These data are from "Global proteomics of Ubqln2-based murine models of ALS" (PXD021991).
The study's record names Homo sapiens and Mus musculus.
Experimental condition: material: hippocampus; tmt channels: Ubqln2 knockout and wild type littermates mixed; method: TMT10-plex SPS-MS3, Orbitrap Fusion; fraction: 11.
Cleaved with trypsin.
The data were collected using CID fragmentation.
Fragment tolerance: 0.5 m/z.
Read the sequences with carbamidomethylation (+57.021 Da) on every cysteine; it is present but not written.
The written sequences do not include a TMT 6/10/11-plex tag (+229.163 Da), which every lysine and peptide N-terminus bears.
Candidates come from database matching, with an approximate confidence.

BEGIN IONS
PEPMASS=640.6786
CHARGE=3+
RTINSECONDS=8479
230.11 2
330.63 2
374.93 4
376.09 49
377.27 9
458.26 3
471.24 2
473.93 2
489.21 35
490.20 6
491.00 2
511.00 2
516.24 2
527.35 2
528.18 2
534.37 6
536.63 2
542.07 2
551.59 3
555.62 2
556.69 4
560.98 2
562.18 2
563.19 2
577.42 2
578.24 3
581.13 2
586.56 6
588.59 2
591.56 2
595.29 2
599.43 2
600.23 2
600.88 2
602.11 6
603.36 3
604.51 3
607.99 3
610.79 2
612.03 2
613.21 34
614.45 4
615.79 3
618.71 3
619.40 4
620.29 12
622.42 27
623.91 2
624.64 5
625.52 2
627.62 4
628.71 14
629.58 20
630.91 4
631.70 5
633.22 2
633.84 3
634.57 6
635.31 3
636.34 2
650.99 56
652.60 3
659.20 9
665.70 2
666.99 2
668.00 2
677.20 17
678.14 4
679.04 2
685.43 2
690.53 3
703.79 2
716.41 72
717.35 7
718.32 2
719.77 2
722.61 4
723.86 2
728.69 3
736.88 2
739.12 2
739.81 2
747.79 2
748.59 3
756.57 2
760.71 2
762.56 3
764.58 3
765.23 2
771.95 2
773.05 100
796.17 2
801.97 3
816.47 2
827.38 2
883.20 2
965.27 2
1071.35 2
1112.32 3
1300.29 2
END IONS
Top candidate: VSFTYDETAGMLK (99%)
Formula: C81[13C]8H140N16[15N]2O26S; Mass error: +1.2 ppm; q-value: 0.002; Measured neutral mass: 1919.014 Da; Residues whose order the peaks leave open: V1-T4, Y5-E7, T8-A9
Labelled peaks: y(1) (376.09), y(1) iso1 (377.27), y(2)-H2O (471.24), y(2) (489.21), y(2) iso1 (490.20), b(9)-H2O²⁺ (613.21), y(3) (620.29), b(9)²⁺ (622.42), y(9)²⁺ (628.71), b(10)²⁺ (650.99), y(4)-H2O (659.20), y(4) (677.20), y(4) iso1 (678.14), b(11)²⁺ (716.41), b(12)²⁺ (773.05), b(7) (1071.35)